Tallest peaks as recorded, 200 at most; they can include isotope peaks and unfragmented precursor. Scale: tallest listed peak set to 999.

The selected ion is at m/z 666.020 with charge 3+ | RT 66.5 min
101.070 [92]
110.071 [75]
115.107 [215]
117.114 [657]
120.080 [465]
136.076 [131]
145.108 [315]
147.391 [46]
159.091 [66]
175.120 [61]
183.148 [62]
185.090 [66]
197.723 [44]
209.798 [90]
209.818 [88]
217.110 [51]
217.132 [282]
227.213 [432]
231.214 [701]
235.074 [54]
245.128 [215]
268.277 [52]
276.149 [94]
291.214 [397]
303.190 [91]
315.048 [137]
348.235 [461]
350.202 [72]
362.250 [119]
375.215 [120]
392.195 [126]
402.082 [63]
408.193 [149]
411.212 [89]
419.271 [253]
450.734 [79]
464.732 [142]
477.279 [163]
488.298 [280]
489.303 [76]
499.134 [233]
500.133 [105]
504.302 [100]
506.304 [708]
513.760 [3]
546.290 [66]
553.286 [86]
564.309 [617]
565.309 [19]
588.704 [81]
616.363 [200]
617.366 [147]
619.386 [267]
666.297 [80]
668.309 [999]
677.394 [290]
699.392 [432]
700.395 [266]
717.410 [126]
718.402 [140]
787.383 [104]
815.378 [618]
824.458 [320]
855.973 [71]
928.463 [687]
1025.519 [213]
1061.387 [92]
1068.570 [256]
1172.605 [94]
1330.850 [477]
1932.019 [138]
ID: [iTRAQ4plex]-EHAADFLPFFLSEGK[iTRAQ4plex], 99%
Backbone bonds with an ion: 12 of 14
Order not fixed by the main ion series: E1-H2
Fragment matches: imm. H (110.071); tag reporter (115.107); tag reporter (117.114); imm. F (120.080); tag ion (145.108); internal PF-CO (217.132); internal PF (245.128); y1 (291.214); y2 (348.235); internal PFF (392.195); b6++ (408.193); b2 (411.212); b7++ (464.732); y3 (477.279); y4-H2O (546.290); b4 (553.286); y4 (564.309); y4 iso1 (565.309); b5 (668.309); y5 (677.394); a6 (787.383); b6 (815.378); y6 (824.458); b7 (928.463); b8 (1025.519); y8 (1068.570)

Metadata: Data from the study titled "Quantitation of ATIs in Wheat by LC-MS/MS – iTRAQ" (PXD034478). The study covers Triticum aestivum and Triticum turgidum subsp. durum. Experimental condition: material: wholemeal flour (grain); extract: total extractable protein (50% 1-propanol, Tris-HCl, DTT), tryptic peptides; itraq mix: control cultivar (114, 116) and ATI-silenced line (115, 117). enzyme=trypsin. The experiment used Q Exactive HF as its mass spectrometer.